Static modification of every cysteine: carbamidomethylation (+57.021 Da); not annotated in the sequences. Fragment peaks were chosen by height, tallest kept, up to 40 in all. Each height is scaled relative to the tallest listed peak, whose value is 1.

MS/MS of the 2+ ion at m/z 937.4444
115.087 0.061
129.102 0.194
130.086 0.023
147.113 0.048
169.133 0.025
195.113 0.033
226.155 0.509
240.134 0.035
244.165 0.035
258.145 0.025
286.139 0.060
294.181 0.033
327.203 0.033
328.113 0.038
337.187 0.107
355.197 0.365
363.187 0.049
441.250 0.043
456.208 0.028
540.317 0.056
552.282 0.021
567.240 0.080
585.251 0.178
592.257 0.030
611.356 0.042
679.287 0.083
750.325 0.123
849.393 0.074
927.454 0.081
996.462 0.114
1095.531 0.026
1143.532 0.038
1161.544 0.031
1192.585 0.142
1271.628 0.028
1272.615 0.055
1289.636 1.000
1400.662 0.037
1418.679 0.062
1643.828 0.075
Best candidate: DDPKEPPVFVASNDSEK
Probability correct: 99%
Formula: C81H124N20O31; Precursor error: +0.1 ppm; Matched intensity: 90%; Cleavages seen: 13 of 16; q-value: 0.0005; Source protein: Histone PARylation factor 1 (LOC118263445, A0A9R0CW97); Measured neutral mass: 1872.874 Da
Annotation:
115.087 0.061 ?
129.102 0.194 y1-H2O
130.086 0.023 y1-NH3
147.113 0.048 y1
169.133 0.025 ?
195.113 0.033 internal PP
226.155 0.509 internal PK
240.134 0.035 ?
244.165 0.035 ?
258.145 0.025 y2-H2O
286.139 0.060 ?
294.181 0.033 internal PPV
327.203 0.033 ?
328.113 0.038 b3
337.187 0.107 internal PKE-H2O
355.197 0.365 internal PKE
363.187 0.049 y3
441.250 0.043 internal PPVF
456.208 0.028 b4
540.317 0.056 internal PPVFV
552.282 0.021 ?
567.240 0.080 b5-H2O
585.251 0.178 b5
592.257 0.030 y5
611.356 0.042 internal PPVFVA
679.287 0.083 y6
750.325 0.123 y7
849.393 0.074 y8
927.454 0.081 ?
996.462 0.114 y9
1095.531 0.026 y10
1143.532 0.038 ?
1161.544 0.031 ?
1192.585 0.142 y11
1271.628 0.028 y12-H2O
1272.615 0.055 y12-NH3
1289.636 1.000 y12
1400.662 0.037 y13-H2O
1418.679 0.062 y13
1643.828 0.075 y15

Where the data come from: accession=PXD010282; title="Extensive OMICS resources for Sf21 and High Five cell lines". Species listed for the study: Spodoptera frugiperda and Trichoplusia ni. Sample details: strain: Sf21; material: cells; extract: tryptic peptides, high pH reversed-phase prefractionated; method: MaxQuant Andromeda peak list, HCD FTMS. Enzyme: trypsin. Fragment m/z values are singly charged equivalents where a charge could be assigned, and as recorded otherwise.